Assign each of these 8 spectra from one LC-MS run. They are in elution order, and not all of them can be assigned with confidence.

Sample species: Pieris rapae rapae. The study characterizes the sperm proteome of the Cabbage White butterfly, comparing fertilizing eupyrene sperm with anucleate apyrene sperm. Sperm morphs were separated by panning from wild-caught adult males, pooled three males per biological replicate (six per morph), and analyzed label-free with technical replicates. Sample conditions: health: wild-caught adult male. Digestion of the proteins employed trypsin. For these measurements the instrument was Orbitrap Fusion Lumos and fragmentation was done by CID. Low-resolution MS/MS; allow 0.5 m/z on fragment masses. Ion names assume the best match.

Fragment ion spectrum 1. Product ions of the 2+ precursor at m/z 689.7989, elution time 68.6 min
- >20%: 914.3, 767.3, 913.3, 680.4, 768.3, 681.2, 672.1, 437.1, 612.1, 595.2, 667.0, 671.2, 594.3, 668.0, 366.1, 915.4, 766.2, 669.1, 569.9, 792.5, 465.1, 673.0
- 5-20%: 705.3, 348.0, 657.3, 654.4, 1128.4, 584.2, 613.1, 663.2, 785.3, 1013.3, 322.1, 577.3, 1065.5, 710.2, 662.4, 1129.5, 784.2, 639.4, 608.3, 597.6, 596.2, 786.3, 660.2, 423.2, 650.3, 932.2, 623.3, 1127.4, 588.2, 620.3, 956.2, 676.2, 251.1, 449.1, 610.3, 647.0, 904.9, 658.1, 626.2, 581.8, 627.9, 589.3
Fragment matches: 322.1 y2 +FR; 423.2 y3 +T; 595.2 y5 +GN[Deamidated]; 710.2 y6 +D; 767.3 y7 +G; 914.3 y8 +F; 1013.3 y9 +V; 1128.4 y10 +D; 608.3 y11++ +S; 251.1 b2 +YS; 366.1 b3 +D; 465.1 b4 +V; 612.1 b5 +F; 784.2 b7 +GD; 956.2 b9 +GN[Deamidated]; 348.0 b3-H2O; 766.2 b7-H2O; 437.1 a4; 584.2 a5; 680.4 p-H2O++; 596.2 y5 iso1; 613.1 b5 iso1; 768.3 y7 iso1; 915.4 y8 iso1; 1129.5 y10 iso1
Best hit: YSDVFGDGN[Deamidated]TFR (probable)
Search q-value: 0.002

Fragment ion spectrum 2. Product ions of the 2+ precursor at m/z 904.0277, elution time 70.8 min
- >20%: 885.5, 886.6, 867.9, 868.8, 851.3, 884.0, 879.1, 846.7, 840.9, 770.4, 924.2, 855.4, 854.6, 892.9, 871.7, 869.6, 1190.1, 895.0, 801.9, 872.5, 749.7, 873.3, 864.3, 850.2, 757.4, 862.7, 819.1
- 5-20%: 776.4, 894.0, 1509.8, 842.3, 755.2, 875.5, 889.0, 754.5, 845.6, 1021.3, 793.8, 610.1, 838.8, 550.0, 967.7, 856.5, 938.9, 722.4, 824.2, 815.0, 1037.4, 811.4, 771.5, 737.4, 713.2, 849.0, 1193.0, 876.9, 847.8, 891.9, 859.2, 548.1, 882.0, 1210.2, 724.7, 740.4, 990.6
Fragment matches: no assignments
Best hit: none found

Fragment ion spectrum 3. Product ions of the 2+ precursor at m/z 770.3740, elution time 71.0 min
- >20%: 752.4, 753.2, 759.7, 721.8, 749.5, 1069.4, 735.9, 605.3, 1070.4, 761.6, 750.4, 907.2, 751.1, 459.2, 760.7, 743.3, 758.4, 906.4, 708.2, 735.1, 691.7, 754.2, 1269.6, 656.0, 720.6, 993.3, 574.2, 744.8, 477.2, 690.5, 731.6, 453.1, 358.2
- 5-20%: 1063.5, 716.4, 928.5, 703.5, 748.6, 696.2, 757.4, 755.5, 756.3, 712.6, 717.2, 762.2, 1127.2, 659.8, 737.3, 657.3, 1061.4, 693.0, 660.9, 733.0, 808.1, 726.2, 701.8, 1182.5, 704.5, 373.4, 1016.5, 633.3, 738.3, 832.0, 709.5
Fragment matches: 477.2 y4; 605.3 y6 +GA; 906.4 y9 +SDV; 1069.4 y10 +Y; 1182.5 y11 +L; 1269.6 y12 +S; 358.2 b3 +[Carbamidomethyl]-VNS; 1063.5 b10; 459.2 y4-H2O; 453.1 b4-H2O; 761.6 p-H2O++; 1070.4 y10 iso1
Best hit: [Carbamidomethyl]-VNSLYSDVGAWSGK (likely)

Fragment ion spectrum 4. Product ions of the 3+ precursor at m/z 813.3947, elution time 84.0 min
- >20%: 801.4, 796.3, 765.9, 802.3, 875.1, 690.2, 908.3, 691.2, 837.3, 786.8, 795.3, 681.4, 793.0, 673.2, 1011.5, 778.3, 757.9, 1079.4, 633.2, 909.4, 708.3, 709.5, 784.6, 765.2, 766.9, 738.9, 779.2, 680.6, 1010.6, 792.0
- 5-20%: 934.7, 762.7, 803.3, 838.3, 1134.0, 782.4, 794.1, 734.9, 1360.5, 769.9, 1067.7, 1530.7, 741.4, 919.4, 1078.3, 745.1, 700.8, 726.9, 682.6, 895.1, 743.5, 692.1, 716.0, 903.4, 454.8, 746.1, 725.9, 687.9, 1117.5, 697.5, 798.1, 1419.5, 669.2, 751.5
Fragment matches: 633.2 y5; 690.2 y6 +G; 837.3 y7 +F; 908.3 y8 +A; 454.8 y8++; 1078.3 y10 +GI; 1419.5 y13 +NNI; 934.7 y17++; 1360.5 b13; 680.6 b13++; 1530.7 b15 +GI; 765.9 b15++; 801.4 b16++ +A; 875.1 b17++ +F; 903.4 b18++ +G; 673.2 y6-NH3; 838.3 y7 iso1; 909.4 y8 iso1
Best hit: SVGNNVYGN[Deamidated]INNIGIAFGNTNER (unlikely); else SVGNN[Deamidated]VYGNINNIGIAFGNTNER (unlikely); else SVGN[Deamidated]NVYGNINNIGIAFGNTNER (unlikely); else SVGNNVYGNIN[Deamidated]NIGIAFGNTNER (unlikely)

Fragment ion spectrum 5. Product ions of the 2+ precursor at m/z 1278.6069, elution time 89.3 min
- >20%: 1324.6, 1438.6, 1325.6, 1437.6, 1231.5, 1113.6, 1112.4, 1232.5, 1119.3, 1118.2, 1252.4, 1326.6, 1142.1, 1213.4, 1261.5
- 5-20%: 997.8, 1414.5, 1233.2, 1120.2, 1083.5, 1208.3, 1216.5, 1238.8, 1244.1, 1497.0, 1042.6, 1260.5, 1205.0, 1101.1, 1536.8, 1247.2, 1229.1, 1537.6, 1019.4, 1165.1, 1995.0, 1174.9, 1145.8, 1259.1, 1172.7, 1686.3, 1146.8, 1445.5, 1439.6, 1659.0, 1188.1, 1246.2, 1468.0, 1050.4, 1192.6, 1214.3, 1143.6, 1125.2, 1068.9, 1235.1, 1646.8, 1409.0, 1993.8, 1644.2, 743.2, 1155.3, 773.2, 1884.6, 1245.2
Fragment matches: 1112.4 y10; 1324.6 y12 +PD; 1437.6 y13 +L; 1536.8 y14 +V; 1993.8 y18; 1119.3 y21++ +GGE; 1019.4 b10; 1118.2 b11 +V; 1231.5 b12 +L; 1884.6 b18; 1213.4 b12-H2O; 1214.3 b12-H2O iso1; 1232.5 b12 iso1; 1325.6 y12 iso1; 1995.0 y18 iso1
Best hit: TGC[Carbamidomethyl]GGEPSC[Carbamidomethyl]LVLPDPLC[Carbamidomethyl]APSQLAR selected as M+1 (probable)
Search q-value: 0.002

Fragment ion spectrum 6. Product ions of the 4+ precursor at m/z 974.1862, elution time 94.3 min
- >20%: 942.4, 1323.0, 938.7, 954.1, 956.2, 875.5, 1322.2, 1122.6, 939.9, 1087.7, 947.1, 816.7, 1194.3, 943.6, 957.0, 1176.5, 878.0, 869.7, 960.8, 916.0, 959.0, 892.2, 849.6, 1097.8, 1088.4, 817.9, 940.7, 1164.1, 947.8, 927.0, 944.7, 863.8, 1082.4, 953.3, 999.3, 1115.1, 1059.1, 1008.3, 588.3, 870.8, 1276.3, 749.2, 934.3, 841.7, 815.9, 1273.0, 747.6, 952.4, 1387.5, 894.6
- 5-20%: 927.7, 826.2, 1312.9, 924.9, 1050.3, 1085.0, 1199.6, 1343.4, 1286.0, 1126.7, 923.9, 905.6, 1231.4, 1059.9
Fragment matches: 841.7 y18++; 892.2 y19++ +T; 942.4 y20++ +T; 1122.6 y24++; 1276.3 y26++ +FC[Carbamidomethyl]; 923.9 y28+++ +SM; 1199.6 b22++; 1008.3 y21++ or y31-H2O+++
Best hit: EIYGDKFIASSMFC[Carbamidomethyl]AGTMTTGEGAC[Carbamidomethyl]DHDAGGPAVLAGK selected as M+1 (probable)
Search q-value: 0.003

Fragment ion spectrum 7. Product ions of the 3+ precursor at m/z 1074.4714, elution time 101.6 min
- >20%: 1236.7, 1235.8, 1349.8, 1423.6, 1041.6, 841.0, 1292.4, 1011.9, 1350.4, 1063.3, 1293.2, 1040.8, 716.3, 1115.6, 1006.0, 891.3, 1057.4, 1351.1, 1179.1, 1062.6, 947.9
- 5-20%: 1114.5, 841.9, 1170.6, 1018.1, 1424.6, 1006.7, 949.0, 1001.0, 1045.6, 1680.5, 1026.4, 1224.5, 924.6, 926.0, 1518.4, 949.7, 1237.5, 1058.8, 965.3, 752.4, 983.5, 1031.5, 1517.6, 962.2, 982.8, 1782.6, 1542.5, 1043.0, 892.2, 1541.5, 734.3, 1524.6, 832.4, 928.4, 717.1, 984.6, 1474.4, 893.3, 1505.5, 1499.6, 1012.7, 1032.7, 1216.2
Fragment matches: 716.3 y6; 962.2 y8 +MN[Deamidated]; 1063.3 y9 +T; 1680.5 y14; 841.0 y14++; 891.3 y15++ +T; 947.9 y16++ +L; 1040.8 y18++ +AD; 1114.5 y19++ +F; 1235.8 y21++ +NQ; 1292.4 y22++ +I; 1349.8 y23++ +D; 1517.6 y26++ +STF; 1011.9 y26+++; 752.4 b7; 734.3 b7-H2O; 1045.6 y27+++ or y9-H2O; 1423.6 y24++ or b13-NH3
Best hit: STSTFDINQFADLTPEEFDTMN[Deamidated]GFKPHM (likely)

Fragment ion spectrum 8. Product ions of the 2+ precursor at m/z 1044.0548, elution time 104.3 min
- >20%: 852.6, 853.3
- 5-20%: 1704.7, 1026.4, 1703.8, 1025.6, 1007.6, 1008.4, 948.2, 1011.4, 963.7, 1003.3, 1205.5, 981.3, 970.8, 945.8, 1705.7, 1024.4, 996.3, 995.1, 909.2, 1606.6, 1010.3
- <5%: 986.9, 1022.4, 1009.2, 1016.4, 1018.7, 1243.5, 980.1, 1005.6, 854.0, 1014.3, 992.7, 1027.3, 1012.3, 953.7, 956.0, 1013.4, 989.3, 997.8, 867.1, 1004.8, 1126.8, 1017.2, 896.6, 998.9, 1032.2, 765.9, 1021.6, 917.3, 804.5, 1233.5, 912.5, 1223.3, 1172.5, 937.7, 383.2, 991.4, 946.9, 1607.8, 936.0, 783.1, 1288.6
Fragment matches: no assignments
Best hit: no confident match